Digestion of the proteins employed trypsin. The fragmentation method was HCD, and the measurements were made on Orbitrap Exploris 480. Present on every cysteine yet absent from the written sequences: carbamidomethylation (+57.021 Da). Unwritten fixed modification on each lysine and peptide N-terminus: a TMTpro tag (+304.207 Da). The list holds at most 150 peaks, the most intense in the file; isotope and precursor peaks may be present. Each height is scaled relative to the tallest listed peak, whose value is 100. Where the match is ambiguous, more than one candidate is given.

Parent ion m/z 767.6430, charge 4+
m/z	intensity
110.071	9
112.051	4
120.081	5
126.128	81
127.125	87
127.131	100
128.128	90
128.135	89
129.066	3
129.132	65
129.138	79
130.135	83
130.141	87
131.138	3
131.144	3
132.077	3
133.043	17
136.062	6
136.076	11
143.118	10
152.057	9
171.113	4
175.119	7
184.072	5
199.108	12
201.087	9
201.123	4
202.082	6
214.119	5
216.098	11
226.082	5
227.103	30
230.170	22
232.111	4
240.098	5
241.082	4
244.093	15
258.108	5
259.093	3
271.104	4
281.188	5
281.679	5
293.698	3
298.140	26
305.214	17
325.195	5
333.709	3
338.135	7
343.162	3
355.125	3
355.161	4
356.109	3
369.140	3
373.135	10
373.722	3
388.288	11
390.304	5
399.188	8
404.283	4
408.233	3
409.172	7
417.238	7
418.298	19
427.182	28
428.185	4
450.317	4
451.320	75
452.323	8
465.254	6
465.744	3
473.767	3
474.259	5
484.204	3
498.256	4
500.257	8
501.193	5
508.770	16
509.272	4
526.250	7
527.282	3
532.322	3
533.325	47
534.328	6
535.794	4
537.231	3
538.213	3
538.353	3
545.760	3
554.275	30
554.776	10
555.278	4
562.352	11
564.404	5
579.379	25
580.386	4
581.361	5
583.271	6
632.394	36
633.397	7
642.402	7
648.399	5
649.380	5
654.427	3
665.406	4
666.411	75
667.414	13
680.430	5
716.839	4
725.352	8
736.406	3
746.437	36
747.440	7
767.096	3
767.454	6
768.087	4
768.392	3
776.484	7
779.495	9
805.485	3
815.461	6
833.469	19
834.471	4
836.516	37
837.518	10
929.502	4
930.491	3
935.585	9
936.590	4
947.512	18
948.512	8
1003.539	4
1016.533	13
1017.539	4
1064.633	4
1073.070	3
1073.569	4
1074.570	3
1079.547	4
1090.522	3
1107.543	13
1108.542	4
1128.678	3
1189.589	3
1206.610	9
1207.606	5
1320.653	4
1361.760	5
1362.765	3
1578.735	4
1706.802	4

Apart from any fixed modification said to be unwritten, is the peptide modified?
No, none.

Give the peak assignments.
127.131 reporter, 128.128 reporter, 128.135 reporter, 130.141 reporter, 127.125 reporter, 130.135 reporter, 126.128 reporter, 129.138 reporter, 666.411 y3+, 451.320 y1+, 129.132 reporter, 533.325 b2+, 836.516 y5+, 632.394 b3+, 746.437 b4+, 227.103 int PE, 427.182 int PEAE, 298.140 int PEA, 579.379 y2+, 418.298 b1+, 833.469 b5+, 947.512 b6+, 133.043 Imm-C(cam), 305.214 whole tag, 244.093 int NE, 667.414 y3+ M+1, 1107.543 b7+, 199.108 int PE-CO, 562.352 y2-NH3+, 216.098 int SQ, 837.518 y5+ M+1, 373.135 int NEE, 143.118 int GI-CO, 935.585 y6+, 1206.610 b8+, 201.087 int EA, 779.495 y4+, 452.323 y1+ M+1, 948.512 b6+ M+1, 633.397 b3+ M+1, 526.250 int PEAEV, 747.440 b4+ M+1, 583.271 int PEAEVG, 815.461 b5-H2O+, 534.328 b2+ M+1, 202.082 int NS, 1361.760 y10+, 226.082 int NE-H2O, 240.098 int EQ-H2O, 501.193 int NEEQ, 214.119 int VN, 390.304 a1+, 258.108 int EQ, 1207.606 b8+ M+1, 184.072 int NS-H2O, 649.380 y3-NH3+, 325.195 y3-NH3++, 281.679 y2-NH3++, 648.399 y3-H2O+, 1064.633 y7+, 834.471 b5+ M+1, 1079.547 a7+, 1108.542 b7+ M+1, 171.113 int GI, 355.161 int EQP, 428.185 int PEAE M+1, 929.502 b6-H2O+, 1706.802 b12+, 1320.653 b9+, 936.590 y6+ M+1, 1578.735 b11+, 241.082 int EE-H2O, 201.123 int IS, 580.386 y2+ M+1, 131.144 reporter, 355.125 int NEE-H2O, 930.491 b6-NH3+, 333.709 y3++, 1362.765 y10+ M+1, 343.162 int VNE, 736.406 y11-H2O++, 1090.522 b7-NH3+, 131.138 reporter, 1189.589 b8-NH3+, 484.204 int EEQP, 259.093 int EE

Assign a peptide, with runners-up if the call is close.
LDVNSNCVNEEQPEAEVGISQK
Estimated confidence: 0.99

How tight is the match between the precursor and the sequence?
The calculated m/z comes out at 767.6429, for an error of +0.1 ppm.

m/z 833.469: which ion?
Ion: b5+. m/z: 833.469. Corresponds to the first 5 residues (LDVNS), charge 1+.